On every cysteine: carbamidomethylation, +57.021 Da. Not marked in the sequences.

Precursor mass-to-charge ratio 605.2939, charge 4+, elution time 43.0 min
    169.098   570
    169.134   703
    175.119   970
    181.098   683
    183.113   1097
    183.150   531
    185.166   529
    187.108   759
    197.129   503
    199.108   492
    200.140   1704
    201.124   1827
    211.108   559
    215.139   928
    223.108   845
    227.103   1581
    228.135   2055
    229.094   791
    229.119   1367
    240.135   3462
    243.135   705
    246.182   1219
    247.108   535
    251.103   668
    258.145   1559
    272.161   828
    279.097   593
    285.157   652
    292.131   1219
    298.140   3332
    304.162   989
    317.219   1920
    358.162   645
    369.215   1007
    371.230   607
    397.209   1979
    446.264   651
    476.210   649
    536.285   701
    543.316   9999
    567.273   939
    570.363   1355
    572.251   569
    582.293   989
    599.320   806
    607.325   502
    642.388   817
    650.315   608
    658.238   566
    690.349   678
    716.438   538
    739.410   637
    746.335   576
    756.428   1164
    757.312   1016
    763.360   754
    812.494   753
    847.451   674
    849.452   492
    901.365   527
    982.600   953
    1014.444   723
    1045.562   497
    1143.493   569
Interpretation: ASVLNNYDLEVEYQNVPEAVK with an aluminium ion in place of three protons (+23.958 Da) (unlocalised) - 90%
Protein: Vitellogenin B (A0A4Y5R7W2)
Observed mass: 2417.146 Da
Peak labels: 240.135 [b3-H2O], 246.182 [y2], 258.145 [b3], 272.161 [y5^2], 298.140 [int PEA], 317.219 [y3], 358.162 [int EVE], 371.230 [b4], 397.209 [int VPEA], 446.264 [y4], 543.316 [y5], 582.293 [b6-NH3], 599.320 [b6], 642.388 [y6], 756.428 [y7], 901.365 [b8], 1014.444 [b9], 1143.493 [b10]

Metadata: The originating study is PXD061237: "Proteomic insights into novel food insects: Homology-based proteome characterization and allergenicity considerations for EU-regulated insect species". Six edible insect species were profiled by nanoflow LC-MS/MS to build homology-based protein databases and detect allergens. The design compares species rather than treatments. Recorded for this sample: material: dried whole insect powder. The protease used was trypsin. The instrument in this experiment was Q Exactive HF.